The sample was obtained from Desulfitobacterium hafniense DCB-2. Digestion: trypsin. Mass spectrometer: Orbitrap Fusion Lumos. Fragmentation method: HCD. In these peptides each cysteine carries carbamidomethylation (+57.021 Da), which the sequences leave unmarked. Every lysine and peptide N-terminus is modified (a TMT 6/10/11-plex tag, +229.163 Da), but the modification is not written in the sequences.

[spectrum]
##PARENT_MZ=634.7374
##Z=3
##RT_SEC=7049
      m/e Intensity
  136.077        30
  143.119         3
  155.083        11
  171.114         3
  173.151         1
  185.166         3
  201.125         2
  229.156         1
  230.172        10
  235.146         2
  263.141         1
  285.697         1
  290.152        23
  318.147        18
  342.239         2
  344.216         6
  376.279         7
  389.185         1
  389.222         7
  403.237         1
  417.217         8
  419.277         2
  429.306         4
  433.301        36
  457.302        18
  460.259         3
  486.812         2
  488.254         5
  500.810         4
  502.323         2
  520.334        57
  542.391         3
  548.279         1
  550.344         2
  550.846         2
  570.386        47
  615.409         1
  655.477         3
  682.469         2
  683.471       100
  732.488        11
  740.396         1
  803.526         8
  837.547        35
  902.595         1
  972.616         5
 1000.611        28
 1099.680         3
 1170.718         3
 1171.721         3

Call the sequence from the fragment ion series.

The uncharged mass of the precursor at m/z 634.7374 (3+) is 1901.190 Da.

y series | from C-terminus | start H2O + H+ (19.018):
y1 376.279: +357.261 = K(+229.16)
y2 433.301: +57.022 = G
y3 520.334: +87.033 = S
y5 732.488: +212.154 = perhaps L/I + V (order unknown)
y6 803.526: +71.038 = A
y7 902.595: +99.069 = V
Whole peptide (MH+) minus the last y ion: 999.60 = an unresolved gap

b-ion ladder, read starting at the N-terminus, from a single proton (1.007):
b1 344.216: +343.209 = N with the terminal +229.16
b2 457.302: +113.086 = L/I
b3 570.386: +113.084 = L/I
b4 683.471: +113.085 = L/I
b6 837.547: +154.076 = perhaps G + P (order unknown)
b7 1000.611: +163.064 = Y
b8 1099.680: +99.069 = V
b9 1170.718: +71.038 = A

Combined: NLLL[154.076]YVA[212.154]SGK. These steps give only the mass of each gap. Any L could be I.

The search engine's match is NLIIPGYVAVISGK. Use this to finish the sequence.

PG accounts for the 154.076 gap (calc. 154.074).
VI accounts for the 212.154 gap (calc. 212.152).
Calculated mass 1901.176 Da; observed 1901.190 Da.

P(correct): 0.99
Fragment matches: y1 (376.279), y2 (433.301), y3 (520.334), y5 (732.488), y6 (803.526), y7 (902.595), b1 (344.216), b2 (457.302), b3 (570.386), b4 (683.471), b6 (837.547), b7 (1000.611), b8 (1099.680), b9 (1170.718), y3-H2O (502.323), y4-H2O (615.409), a2 (429.306), a3 (542.391), a4 (655.477), a7 (972.616), internal VA-CO (143.119), internal PG (155.083), internal VA (171.114), internal IS (201.125), internal YV-CO (235.146), internal YV (263.141), internal PGY (318.147), internal PGYV (417.217), internal PGYVA (488.254), imm. Y (136.077), cleaved tag (230.172), b9 M+1 (1171.721)